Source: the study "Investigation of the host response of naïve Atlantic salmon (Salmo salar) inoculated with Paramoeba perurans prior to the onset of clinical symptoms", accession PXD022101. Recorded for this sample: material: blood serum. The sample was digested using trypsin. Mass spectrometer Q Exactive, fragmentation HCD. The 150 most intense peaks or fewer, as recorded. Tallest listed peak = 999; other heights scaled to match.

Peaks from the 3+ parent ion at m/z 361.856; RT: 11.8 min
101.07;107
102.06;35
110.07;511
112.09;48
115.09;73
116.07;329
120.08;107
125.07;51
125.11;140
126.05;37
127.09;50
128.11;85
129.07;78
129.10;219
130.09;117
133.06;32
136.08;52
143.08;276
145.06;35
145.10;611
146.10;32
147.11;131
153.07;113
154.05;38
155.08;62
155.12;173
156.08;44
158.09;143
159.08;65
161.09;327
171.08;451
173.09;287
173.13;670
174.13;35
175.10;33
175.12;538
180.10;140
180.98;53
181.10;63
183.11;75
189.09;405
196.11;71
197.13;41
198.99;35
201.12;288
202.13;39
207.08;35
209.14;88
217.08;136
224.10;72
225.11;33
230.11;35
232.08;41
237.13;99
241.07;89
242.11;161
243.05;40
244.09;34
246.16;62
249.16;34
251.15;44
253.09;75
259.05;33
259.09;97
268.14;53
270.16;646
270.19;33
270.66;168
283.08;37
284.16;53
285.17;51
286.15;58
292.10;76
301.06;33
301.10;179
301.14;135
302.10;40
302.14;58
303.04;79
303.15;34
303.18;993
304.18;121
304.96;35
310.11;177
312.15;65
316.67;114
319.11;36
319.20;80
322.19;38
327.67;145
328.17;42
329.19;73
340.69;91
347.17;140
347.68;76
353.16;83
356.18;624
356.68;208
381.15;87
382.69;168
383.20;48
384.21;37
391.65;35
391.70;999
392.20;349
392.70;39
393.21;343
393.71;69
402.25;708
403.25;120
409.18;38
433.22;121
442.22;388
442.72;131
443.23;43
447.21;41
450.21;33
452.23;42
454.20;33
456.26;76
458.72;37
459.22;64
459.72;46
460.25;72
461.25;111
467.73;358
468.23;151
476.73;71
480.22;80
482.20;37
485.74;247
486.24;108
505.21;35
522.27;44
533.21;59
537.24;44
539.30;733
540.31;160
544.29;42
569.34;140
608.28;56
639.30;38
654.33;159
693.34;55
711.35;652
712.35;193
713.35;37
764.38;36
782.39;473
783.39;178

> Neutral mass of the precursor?
It is 1082.546 Da, since (m/z − 1.00728) × 3 gives that value.

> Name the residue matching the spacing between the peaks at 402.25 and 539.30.
It works out to 137.05, which fits histidine (H) (residue mass 137.06).

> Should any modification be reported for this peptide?
No reportable modification.

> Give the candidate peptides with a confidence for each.
LSTAGDHVGAR (0.99)

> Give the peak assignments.
101.07 -> internal AG-CO, 110.07 -> imm. H, 112.09 -> imm. R-NH3, 129.07 -> internal AG, 145.10 -> internal TA-CO, 146.10 -> internal TA-CO M+1, 155.08 -> internal TA-H2O, 158.09 -> y1-NH3, 161.09 -> internal ST-CO, 171.08 -> internal ST-H2O, 173.09 -> internal TA, 173.13 -> a2, 174.13 -> a2 M+1, 175.12 -> y1, 183.11 -> b2-H2O, 189.09 -> internal ST, 201.12 -> b2, 202.13 -> b2 M+1, 209.14 -> internal HV-CO, 230.11 -> internal TAG, 237.13 -> internal HV, 244.09 -> internal AGD, 246.16 -> y2, 253.09 -> internal DH, 270.16 -> y5++, 270.66 -> y5++ M+1, 284.16 -> b3-H2O, 286.15 -> y3-NH3, 303.18 -> y3, 304.18 -> y3 M+1, 310.11 -> internal GDH, 327.67 -> y6++, 328.17 -> y6++ M+1, 347.17 -> y7-H2O++, 347.68 -> y7-H2O++ M+1, 356.18 -> y7++, 356.68 -> y7++ M+1, 381.15 -> internal AGDH, 382.69 -> y8-H2O++, 383.20 -> y8-H2O++ M+1, 391.70 -> y8++, 392.20 -> y8++ M+1, 392.70 -> y8++ M+2, 402.25 -> y4, 403.25 -> y4 M+1, 409.18 -> internal GDHV, 433.22 -> y9-H2O++, 442.22 -> y9++, 442.72 -> y9++ M+1, 476.73 -> y10-H2O++, 485.74 -> y10++, 486.24 -> y10++ M+1, 522.27 -> y5-NH3, 539.30 -> y5, 540.31 -> y5 M+1, 654.33 -> y6, 693.34 -> y7-H2O, 711.35 -> y7, 712.35 -> y7 M+1, 713.35 -> y7 M+2, 764.38 -> y8-H2O, 782.39 -> y8, 783.39 -> y8 M+1

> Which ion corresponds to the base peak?
Assignment for m/z 391.70: y8++, i.e. the last 8 residues (AGDHVGAR), charge 2+.

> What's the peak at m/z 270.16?
The ion at m/z 270.16 is y5++, corresponding to the last 5 residues (HVGAR), charge 2+.

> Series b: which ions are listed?
b2.

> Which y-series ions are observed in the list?
y1, y2, y3, y4, y5, y6, y7, y8, y9 and y10.